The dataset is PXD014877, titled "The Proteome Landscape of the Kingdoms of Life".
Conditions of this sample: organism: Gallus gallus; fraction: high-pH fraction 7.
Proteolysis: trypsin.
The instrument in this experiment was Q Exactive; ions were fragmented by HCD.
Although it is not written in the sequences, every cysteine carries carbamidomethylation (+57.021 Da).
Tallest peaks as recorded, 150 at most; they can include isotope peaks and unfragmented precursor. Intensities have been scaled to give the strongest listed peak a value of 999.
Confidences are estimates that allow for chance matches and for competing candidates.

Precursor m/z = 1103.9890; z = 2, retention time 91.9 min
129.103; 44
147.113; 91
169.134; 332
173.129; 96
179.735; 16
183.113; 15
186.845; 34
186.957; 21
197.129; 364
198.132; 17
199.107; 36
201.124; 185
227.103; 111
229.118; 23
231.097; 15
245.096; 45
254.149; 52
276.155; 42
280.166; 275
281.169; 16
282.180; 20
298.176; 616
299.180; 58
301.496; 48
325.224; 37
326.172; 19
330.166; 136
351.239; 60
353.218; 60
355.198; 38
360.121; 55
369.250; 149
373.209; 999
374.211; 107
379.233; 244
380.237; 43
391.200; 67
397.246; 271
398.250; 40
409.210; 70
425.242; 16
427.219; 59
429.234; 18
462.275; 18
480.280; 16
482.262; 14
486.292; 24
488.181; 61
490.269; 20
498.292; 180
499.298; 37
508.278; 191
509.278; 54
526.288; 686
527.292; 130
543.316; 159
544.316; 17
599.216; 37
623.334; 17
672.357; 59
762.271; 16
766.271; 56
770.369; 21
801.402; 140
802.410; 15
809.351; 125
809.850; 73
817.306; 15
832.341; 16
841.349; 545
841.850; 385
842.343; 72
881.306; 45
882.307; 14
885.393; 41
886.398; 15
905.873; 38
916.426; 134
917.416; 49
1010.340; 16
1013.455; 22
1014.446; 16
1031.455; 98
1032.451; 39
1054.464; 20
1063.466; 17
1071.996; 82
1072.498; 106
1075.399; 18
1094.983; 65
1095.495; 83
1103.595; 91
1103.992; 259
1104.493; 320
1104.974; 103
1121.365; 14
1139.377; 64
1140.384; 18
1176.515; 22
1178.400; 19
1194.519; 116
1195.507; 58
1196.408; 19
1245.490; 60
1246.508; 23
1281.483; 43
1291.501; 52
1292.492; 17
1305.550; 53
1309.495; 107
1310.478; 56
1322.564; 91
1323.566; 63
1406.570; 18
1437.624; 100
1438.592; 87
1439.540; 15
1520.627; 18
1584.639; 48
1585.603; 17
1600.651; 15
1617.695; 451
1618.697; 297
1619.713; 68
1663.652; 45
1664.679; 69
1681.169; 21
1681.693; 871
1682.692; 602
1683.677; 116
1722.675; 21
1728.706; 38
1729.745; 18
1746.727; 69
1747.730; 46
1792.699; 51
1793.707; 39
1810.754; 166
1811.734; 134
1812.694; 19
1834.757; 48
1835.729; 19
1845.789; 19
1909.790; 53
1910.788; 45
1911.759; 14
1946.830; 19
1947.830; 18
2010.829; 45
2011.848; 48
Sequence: PVTVEPM(ox)DQYDDEEGLPEK
Match confidence: 0.99
PTMs: oxidation on M7
Mass error: +0.5 ppm
Backbone bonds with an ion: 17 of 18
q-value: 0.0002
Precursor neutral mass: 2205.963 Da
Stretches of unproven order: P1-V2
Assignments: y1-H2O = 129.103; y1 = 147.113; a2 = 169.134; internal-VT-CO = 173.129; internal-VT-H2O = 183.113; b2 = 197.129; b2 isotope = 198.132; internal-EP-CO = 199.107; internal-VT = 201.124; internal-EP = 227.103; internal-VE = 229.118; internal-PM(ox) = 245.096; y2 = 276.155; b3-H2O = 280.166; b3-H2O isotope = 281.169; b3 = 298.176; b3 isotope = 299.180; internal-VEP = 326.172; internal-TVE = 330.166; y3-H2O = 355.198; internal-PM(ox)D = 360.121; a4 = 369.250; y3 = 373.209; y3 isotope = 374.211; b4-H2O = 379.233; b4-H2O isotope = 380.237; b4 = 397.246; b4 isotope = 398.250; internal-TVEP = 427.219; internal-VTVE = 429.234; y4 = 486.292; internal-PM(ox)DQ = 488.181; a5 = 498.292; a5 isotope = 499.298; b5-H2O = 508.278; b5-H2O isotope = 509.278; b5 = 526.288; b5 isotope = 527.292; y5 = 543.316; y5 isotope = 544.316; b6 = 623.334; y6 = 672.357; internal-PM(ox)DQYD = 766.271; b7 = 770.369; y7 = 801.402; y7 isotope = 802.410; y14-CH4SO++ = 809.351; y14-CH4SO++ isotope = 809.850; y14-H2O++ = 832.341; y14++ = 841.349; y14++ isotope = 841.850; b8 = 885.393; b8 isotope = 886.398; y15++ = 905.873; y8 = 916.426; b9 = 1013.455; y9 = 1031.455; y9 isotope = 1032.451; precursor-CH4SO++ = 1071.996; precursor-CH4SO++ isotope = 1072.498; precursor-H2O++ = 1094.983; precursor++ = 1103.992; precursor++ isotope = 1104.493; b10 = 1176.515; y10 = 1194.519; y11-NH3 = 1305.550; y11 = 1322.564; y11 isotope = 1323.566; b12 = 1406.570; y12 = 1437.624; y13 = 1584.639; y14-CH4SO = 1617.695; y14-CH4SO isotope = 1618.697; y14-CH4SO 2nd isotope = 1619.713; y14-H2O = 1663.652; b14 = 1664.679; y14 = 1681.693; y14 isotope = 1682.692; y15-CH4SO = 1746.727; y15-CH4SO isotope = 1747.730; y15-H2O = 1792.699; y15-H2O isotope = 1793.707; y15 = 1810.754; b16 = 1834.757; y16 = 1909.790; y16 isotope = 1910.788; y17 = 2010.829; y17 isotope = 2011.848